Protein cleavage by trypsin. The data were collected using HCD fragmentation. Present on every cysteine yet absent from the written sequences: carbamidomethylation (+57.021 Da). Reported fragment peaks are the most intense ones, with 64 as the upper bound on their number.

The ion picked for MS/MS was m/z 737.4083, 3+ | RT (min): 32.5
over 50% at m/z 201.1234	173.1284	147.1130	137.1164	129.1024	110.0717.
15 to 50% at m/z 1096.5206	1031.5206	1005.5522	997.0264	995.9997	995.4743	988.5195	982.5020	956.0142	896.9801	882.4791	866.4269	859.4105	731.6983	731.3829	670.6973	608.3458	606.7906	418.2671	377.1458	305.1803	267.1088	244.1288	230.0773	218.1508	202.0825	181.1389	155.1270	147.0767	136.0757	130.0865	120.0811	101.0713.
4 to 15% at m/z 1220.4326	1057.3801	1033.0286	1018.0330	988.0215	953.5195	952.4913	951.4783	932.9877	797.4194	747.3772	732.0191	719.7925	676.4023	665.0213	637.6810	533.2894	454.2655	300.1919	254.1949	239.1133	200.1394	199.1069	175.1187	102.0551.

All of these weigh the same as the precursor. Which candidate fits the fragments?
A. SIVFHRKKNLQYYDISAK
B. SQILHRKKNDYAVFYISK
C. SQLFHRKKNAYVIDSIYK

A fits best. b and y ions matched: 15 for A, 1 for B and 1 for C.

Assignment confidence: 99%
Peaks accounted for: 147.1130 [y1] | 218.1508 [y2] | 305.1803 [y3] | 418.2671 [y4] | 533.2894 [y5] | 859.4105 [y7] | 882.4791 [y14(2+)] | 956.0142 [y15(2+)] | 637.6810 [y15(3+)] | 1005.5522 [y16(2+)] | 201.1234 [b2] | 300.1919 [b3] | 676.4023 [b11(2+)] | 896.9801 [b14(2+)] | 953.5195 [b15(2+)] | 997.0264 [b16(2+)] | 129.1024 [y1-H2O] | 130.0865 [y1-NH3] | 200.1394 [y2-H2O] | 988.0215 [b16-H2O(2+)] | 988.5195 [b16-NH3(2+)] | 173.1284 [a2] | 101.0713 [immonium Q] | 110.0717 [immonium H] | 120.0811 [immonium F] | 136.0757 [immonium Y]